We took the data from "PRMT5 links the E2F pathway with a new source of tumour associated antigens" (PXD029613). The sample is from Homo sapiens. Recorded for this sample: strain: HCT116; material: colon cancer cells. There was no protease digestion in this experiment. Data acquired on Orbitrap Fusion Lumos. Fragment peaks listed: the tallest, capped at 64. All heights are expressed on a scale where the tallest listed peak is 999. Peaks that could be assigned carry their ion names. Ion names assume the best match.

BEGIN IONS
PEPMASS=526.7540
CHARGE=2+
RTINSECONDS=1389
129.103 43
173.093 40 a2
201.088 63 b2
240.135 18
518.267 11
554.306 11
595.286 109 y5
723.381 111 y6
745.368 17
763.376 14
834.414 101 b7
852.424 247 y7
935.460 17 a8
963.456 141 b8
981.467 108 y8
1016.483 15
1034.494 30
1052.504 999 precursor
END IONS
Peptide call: AEEKGRYEA - confident, 99%
PTMs: none
Calculated mass: 1051.4934 Da
Share of listed intensity explained: 92%
Backbone bonds with an ion: 6 of 8
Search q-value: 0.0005
Measured neutral mass: 1051.493 Da
Residues the ladder does not order: G5-Y7